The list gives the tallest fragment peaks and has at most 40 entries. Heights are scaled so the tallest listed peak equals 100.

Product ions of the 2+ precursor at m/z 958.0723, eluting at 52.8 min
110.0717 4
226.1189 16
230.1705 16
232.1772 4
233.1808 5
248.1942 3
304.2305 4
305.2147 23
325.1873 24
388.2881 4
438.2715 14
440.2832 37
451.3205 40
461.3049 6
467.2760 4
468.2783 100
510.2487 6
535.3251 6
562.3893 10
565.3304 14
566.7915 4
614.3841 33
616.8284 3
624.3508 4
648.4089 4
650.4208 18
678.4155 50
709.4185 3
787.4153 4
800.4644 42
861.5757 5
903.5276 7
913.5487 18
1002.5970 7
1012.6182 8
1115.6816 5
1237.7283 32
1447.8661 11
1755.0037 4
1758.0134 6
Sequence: (tmtpro)-YPIPQVIWYK(tmtpro), 0.99
Theoretical neutral mass: 1914.1264 Da
Cleavages seen: 8 of 9
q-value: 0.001
Measured neutral mass: 1914.130 Da
Labelled peaks:
451.3205,y1+
614.3841,y2+
800.4644,y3+
913.5487,y4+
1012.6182,y5+
1237.7283,y7+
1447.8661,y9+
468.2783,b1+
565.3304,b2+
678.4155,b3+
903.5276,b5+
1002.5970,b6+
1115.6816,b7+
440.2832,a1+
650.4208,a3+
226.1189,int. PQ
325.1873,int. PQV
438.2715,int. IPQV
535.3251,int. PIPQV
624.3508,int. PQVIW
648.4089,int. PIPQVI
787.4153,int. PQVIWY
305.2147,tag ion

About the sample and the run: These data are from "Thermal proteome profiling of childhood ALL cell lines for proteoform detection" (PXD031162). The origin of the sample is Homo sapiens. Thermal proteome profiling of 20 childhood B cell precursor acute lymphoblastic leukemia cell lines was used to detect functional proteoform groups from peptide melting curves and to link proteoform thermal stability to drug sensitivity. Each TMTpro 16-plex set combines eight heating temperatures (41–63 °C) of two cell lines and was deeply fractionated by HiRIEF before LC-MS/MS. Recorded for this sample: material: cells; health: childhood B cell precursor acute lymphoblastic leukemia; extract: soluble protein after heat treatment; fraction: 56. For digestion, trypsin was used. Setup: Q Exactive HF, HCD.